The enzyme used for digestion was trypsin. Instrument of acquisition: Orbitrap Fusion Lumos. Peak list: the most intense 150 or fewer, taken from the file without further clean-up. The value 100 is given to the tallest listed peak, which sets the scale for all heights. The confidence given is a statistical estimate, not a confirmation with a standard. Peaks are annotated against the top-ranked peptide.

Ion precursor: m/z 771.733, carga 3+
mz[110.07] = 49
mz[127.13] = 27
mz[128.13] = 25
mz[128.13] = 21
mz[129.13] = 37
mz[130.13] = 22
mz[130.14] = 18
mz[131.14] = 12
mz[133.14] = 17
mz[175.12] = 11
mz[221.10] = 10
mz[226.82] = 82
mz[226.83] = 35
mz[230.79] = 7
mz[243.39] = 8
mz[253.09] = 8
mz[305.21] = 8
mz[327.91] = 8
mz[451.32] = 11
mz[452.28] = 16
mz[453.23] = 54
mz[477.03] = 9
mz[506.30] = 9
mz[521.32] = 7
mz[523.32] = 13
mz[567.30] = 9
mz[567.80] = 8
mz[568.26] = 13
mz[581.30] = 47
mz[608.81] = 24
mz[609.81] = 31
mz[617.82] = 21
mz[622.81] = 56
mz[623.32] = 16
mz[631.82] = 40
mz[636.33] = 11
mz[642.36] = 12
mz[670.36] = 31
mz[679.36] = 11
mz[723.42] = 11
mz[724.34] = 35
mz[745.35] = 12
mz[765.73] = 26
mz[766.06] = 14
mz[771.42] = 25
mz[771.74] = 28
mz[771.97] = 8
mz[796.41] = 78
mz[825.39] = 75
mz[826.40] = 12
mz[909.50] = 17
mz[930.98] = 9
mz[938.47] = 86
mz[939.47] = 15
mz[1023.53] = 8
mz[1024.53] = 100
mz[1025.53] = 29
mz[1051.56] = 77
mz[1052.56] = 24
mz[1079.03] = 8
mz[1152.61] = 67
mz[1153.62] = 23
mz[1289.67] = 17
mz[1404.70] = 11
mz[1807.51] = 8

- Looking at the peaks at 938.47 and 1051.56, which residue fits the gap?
  Observed difference: 113.09. Matching residue: leucine or isoleucine (L/I). Residue mass: 113.08.

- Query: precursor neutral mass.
  Multiplying (m/z − 1.00728) by 3 gives a neutral mass of 2312.177 Da.

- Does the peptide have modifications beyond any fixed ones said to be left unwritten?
  Modified: yes (a TMTpro tag on the N-terminus).

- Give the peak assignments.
  b7 1024.53, y8 938.47, b5 796.41, y9 1051.56, y7 825.39, y10 1152.61, b9-H2O^2 622.81, y3 453.23, immonium H 110.07, b8^2 581.30, b9^2 631.82, tag reporter 129.13, y6 724.34, b7 iso1 1025.53, p^3 771.74, tag reporter 127.13, p-H2O^3 765.73, tag reporter 128.13, y9 iso1 1052.56, y10 iso1 1153.62, tag reporter 130.13, tag reporter 128.13, tag reporter 130.14, tag reporter 133.14, b6 909.50, y11 1289.67, b1 452.28, b9-H2O^2 iso1 623.32, y8 iso1 939.47, p-H2O^3 iso1 766.06, b2 523.32, y4 568.26, tag reporter 131.14, y7 iso1 826.40, y11-H2O^2 636.33, y1 175.12, y12 1404.70, b10-H2O^2 679.36, b15^2 930.98, tag ion 305.21, int DH 253.09

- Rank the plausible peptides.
  (+304.21)-FATGDIDHTLLTGVDFMR (confidence 99%)

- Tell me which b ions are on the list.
  b1, b2, b5, b6, b7, b8, b9 and b15.

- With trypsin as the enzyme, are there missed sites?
  Zero missed sites.